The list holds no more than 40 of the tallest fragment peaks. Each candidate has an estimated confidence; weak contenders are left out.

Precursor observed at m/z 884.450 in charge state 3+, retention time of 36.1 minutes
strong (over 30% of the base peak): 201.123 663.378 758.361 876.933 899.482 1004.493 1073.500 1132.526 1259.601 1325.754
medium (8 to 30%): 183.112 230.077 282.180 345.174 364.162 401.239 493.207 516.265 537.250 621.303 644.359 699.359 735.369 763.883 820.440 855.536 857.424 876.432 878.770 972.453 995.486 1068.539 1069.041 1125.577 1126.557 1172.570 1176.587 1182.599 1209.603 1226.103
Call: VTVTDKPSAPEGPLSVTDVHKEGC[Carbamidomethyl]K
Estimated probability: 0.99
Also possible: -
Formula: C113H187N31O40S
Matched intensity: 71%
Backbone bonds with an ion: 16 of 24
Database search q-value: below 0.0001
Precursor neutral mass: 2650.328 Da
Stretches of unproven order: V1-T2, V3-T4, P7-A9, P10-E11, P13-L14, G23-K25
Annotated peaks: 1004.49 -> y19²⁺, 1073.50 -> y9, 876.93 -> y16²⁺, 1259.60 -> y11, 201.12 -> b2, 758.36 -> y6, 899.48 -> b9, 282.18 -> b3-H2O, 763.88 -> y14²⁺, 1182.60 -> b12, 1172.57 -> y10, 1069.04 -> y20²⁺ 13C, 972.45 -> y8, 857.42 -> y7, 516.27 -> b5, 621.30 -> y5, 1125.58 -> b11, 878.77 -> precursor-NH3³⁺, 735.37 -> y13²⁺, 1068.54 -> y20²⁺, 345.17 -> int. TDK, 364.16 -> y3, 401.24 -> b4, 183.11 -> b2-H2O, 644.36 -> b6, 1226.10 -> y23²⁺, 493.21 -> y4, 995.49 -> y19-H2O²⁺, 537.25 -> y9²⁺

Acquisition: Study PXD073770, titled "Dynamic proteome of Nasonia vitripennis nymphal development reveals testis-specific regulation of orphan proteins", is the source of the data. Source species: Nasonia vitripennis. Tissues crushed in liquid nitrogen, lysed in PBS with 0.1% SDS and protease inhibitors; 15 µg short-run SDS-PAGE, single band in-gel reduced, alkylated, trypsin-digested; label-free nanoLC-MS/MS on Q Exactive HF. Digestion of the proteins employed trypsin. Data were collected on Q Exactive HF.